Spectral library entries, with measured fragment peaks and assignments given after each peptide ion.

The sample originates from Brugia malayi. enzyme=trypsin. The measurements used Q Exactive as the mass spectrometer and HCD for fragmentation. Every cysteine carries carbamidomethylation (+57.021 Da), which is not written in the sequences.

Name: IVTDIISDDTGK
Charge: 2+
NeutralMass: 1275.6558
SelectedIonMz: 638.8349
mz: [101.071, 102.055, 110.072, 115.087, 120.081, 129.066, 129.102, 130.086, 136.076, 141.102, 147.113, 157.060, 158.092, 169.133, 171.076, 173.128, 175.071, 175.119, 183.113, 185.165, 186.124, 189.087, 197.128, 199.071, 199.180, 201.123, 203.066, 204.134, 213.087, 213.160, 217.082, 229.118, 261.156, 272.135, 284.160, 298.139, 305.181, 312.155, 314.207, 316.150, 318.092, 330.165, 401.129, 411.222, 419.140, 420.208, 428.260, 429.234, 443.249, 514.324, 535.235, 542.318, 548.790, 604.256, 622.267, 629.829, 630.330, 735.351, 783.435, 848.434, 911.495, 963.462, 1064.510, 1163.575]
intensity: [5, 4, 12, 5, 10, 7, 29, 11, 14, 5, 17, 4, 4, 5, 9, 7, 3, 5, 6, 100, 8, 10, 6, 4, 8, 26, 8, 22, 5, 46, 27, 7, 3, 5, 3, 7, 27, 4, 6, 7, 8, 19, 4, 4, 4, 13, 3, 14, 7, 3, 10, 7, 7, 3, 40, 10, 12, 38, 3, 14, 4, 13, 61, 4]
assignment: [null, null, null, null, null, null, "y1-H2O", "y1-NH3", null, null, "y1", null, null, null, null, "VT-CO internal", "SD-CO internal", null, "VT-H2O internal", "a2", "y2-H2O", "TD-CO internal", null, "TD-H2O internal", null, "VT internal", "SD internal", "y2", null, "b2", "TD internal", "DI internal", null, null, null, "VTD-H2O internal", "y3", "TDI-H2O internal", "b3", "VTD internal", "SDD internal", "TDI internal", null, "b4-H2O", "SDDT internal", "y4", null, "b4", "TDII internal", "a5", "y5", "b5", null, "y6-H2O", "y6", "prec-H2O++", "prec-H2O++ isotope", "y7", null, "y8", null, "y9", "y10", "y11"]
Estimated confidence: 99%

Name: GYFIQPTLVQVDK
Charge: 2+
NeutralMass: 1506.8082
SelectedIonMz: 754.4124
mz: [101.071, 103.054, 110.071, 120.081, 129.102, 130.086, 136.075, 147.112, 159.091, 171.112, 181.096, 182.128, 183.112, 185.164, 187.143, 193.096, 199.107, 200.138, 208.107, 209.091, 215.138, 219.148, 221.091, 226.118, 228.133, 233.164, 242.149, 247.143, 261.159, 262.139, 294.180, 295.143, 310.138, 312.190, 323.138, 349.149, 361.206, 368.159, 383.264, 389.217, 395.227, 411.258, 423.222, 453.248, 471.254, 472.237, 481.243, 489.264, 505.285, 521.306, 522.289, 539.316, 581.305, 588.333, 609.299, 638.384, 701.417, 848.443, 849.452, 899.516, 1009.567, 1010.550, 1027.575, 1140.658]
intensity: [6, 4, 2, 100, 7, 4, 21, 7, 3, 4, 13, 2, 3, 3, 4, 30, 6, 2, 4, 2, 3, 5, 21, 3, 7, 13, 5, 3, 5, 7, 11, 3, 5, 7, 9, 4, 4, 33, 3, 3, 4, 5, 4, 4, 3, 5, 6, 6, 3, 3, 3, 4, 2, 5, 3, 2, 2, 2, 2, 44, 3, 9, 9, 4]
assignment: ["immonium Q", null, null, "immonium F", "y1-H2O", "y1-NH3", "immonium Y", "y1", null, "PT-CO internal", "PT-H2O internal", null, null, null, "TL-CO internal", "a2", "PT internal", "VQ-CO internal", null, null, "TL internal", null, "b2", "QP internal", "VQ internal", "FI-CO internal", "IQ internal", null, "FI internal", "y2", "PTL-H2O internal", null, null, "PTL internal", null, null, "y3", "b3", null, "FIQ internal", null, "PTLV internal", null, "a4", "y4-H2O", "y4-NH3", "b4", "y4", "y9-H2O++", null, null, "PTLVQ internal", "a5", "y5", "b5", "PTLVQV internal", "y6", null, null, "y8", "y9-H2O", "y9-NH3", "y9", "y10"]
Estimated confidence: 99%